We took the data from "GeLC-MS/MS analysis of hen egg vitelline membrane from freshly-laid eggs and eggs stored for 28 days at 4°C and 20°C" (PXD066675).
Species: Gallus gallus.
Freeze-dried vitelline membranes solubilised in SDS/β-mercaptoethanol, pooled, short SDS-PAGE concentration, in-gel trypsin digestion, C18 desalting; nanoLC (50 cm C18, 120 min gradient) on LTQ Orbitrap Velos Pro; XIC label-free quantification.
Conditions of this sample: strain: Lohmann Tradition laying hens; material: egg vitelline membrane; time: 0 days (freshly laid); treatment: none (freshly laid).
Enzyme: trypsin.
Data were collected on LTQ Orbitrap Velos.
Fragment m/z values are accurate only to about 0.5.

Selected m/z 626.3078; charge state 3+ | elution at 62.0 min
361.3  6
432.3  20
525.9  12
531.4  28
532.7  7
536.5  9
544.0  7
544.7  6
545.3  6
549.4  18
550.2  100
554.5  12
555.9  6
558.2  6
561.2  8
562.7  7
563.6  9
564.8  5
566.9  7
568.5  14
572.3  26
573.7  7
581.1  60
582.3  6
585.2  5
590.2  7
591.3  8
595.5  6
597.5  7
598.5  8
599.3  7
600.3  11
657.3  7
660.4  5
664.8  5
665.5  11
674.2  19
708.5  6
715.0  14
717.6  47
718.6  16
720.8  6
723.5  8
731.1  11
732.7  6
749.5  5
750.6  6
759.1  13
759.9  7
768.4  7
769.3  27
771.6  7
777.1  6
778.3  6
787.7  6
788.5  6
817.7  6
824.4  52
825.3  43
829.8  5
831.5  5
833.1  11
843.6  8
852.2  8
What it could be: {"(+57.02)-KIVSDGNGM(+15.99)NAWVAWR": 0.25, "KIVSD(+57.02)GNGM(+15.99)NAWVAWR": 0.25, "K(+57.02)IVSDGNGM(+15.99)NAWVAWR": 0.20}
Measured neutral mass: 1875.902 Da
Peak annotations for the first candidate: 581.1 -> b11^2+, 717.6 -> y5, 531.4 -> y4, 432.3 -> y3, 674.2 -> b12^2+, 718.6 -> y5 iso1, 759.1 -> b14^2+, 600.3 -> b5, 536.5 -> b10-18^2+, 361.3 -> y2, 788.5 -> y6